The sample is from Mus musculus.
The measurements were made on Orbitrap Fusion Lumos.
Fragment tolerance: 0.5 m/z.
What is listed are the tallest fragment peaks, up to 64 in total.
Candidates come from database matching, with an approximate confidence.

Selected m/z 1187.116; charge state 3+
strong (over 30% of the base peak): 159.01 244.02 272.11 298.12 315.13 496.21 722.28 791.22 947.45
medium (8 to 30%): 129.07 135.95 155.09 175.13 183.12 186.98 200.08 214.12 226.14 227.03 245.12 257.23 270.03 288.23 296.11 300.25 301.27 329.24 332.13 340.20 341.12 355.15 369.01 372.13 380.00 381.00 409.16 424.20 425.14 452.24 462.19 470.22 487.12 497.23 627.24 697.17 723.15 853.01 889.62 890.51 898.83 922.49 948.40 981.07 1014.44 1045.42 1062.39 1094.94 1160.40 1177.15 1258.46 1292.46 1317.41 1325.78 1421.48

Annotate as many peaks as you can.
y1 +R 175.13 | y2 +P 272.11 | y3 +H 409.16 | y4 +S 496.21 | y6 +PE 722.28 | y9 +GVS[Phospho] 1045.42 | y10 +D 1160.40 | b2 +AQ 200.08 | b3 +D 315.13 | b5 +AT 487.12 | b5^2 244.02 | b16^2 898.83 | y7-98 791.22 | y9-98 947.45 | y10-98 1062.39 | y12-98 1292.46 | y13-98 1421.48 | b2-17 183.12 | b5-17 470.22 | W immonium 159.01 | y4 13C 497.23 | y6 13C 723.15 | y9-98 13C 948.40

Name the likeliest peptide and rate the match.
1) AQDATAGVLWNEEDT[Phospho]DEDEDDDGVS[Phospho]PESHPR | 98%

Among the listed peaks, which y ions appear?
y1, y2, y3, y4, y6, y9 and y10.

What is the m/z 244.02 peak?
m/z 244.02, ion b5^2, the first 5 residues (AQDAT), charge 2+.

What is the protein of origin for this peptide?
28S rRNA (cytosine-C(5))-methyltransferase (Nop2, Q922K7), residues 155 to 185.